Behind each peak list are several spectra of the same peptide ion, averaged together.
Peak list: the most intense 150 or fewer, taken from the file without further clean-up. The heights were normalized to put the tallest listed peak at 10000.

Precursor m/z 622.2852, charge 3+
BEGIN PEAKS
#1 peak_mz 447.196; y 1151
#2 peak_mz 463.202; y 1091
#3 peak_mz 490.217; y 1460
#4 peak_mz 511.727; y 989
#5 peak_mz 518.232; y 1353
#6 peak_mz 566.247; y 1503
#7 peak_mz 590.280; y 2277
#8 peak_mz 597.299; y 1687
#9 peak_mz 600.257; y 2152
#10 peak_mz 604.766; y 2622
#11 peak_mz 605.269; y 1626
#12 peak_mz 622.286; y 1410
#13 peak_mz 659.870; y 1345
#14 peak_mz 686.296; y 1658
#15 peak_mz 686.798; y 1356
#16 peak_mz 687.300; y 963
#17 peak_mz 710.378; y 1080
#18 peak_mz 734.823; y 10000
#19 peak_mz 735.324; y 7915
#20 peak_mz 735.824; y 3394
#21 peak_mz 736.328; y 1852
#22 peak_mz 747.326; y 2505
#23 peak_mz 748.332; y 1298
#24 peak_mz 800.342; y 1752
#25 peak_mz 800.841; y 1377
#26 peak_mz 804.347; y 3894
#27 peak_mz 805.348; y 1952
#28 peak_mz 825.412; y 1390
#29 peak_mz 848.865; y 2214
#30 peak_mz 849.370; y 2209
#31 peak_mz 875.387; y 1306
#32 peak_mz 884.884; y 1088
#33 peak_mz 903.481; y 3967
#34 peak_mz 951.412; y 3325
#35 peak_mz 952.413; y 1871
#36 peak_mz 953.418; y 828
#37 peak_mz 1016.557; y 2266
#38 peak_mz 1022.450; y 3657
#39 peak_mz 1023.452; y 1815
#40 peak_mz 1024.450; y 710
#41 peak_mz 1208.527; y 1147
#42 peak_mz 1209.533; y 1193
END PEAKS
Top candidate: PAPMPYWAFGFHQC[+57.0215]R
Conf.: confident, 99%
Share of listed intensity explained: 79%
Annotated peaks: 447.196: internal PYW, 463.202: y(3), 511.727: y(8)(2+), 518.232: internal PYWA, 566.247: y(13)(3+), 600.257: y(4), 604.766: y(9)(2+), 605.269: y(9)(2+) iso1, 686.296: y(10)(2+), 686.798: y(10)(2+) iso1, 687.300: y(10)(2+) iso2, 734.823: y(11)(2+), 735.324: y(11)(2+) iso1, 735.824: y(11)(2+) iso2, 736.328: y(11)(2+) iso3, 747.326: y(5), 748.332: y(5) iso1, 800.342: y(12)(2+), 800.841: y(12)(2+) iso1, 804.347: y(6), 805.348: y(6) iso1, 848.865: y(13)(2+), 849.370: y(13)(2+) iso1, 951.412: y(7), 952.413: y(7) iso1, 953.418: y(7) iso2, 1022.450: y(8), 1023.452: y(8) iso1, 1024.450: y(8) iso2, 1208.527: y(9), 1209.533: y(9) iso1

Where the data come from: organism=Zea mays. Precursors were fragmented using CID.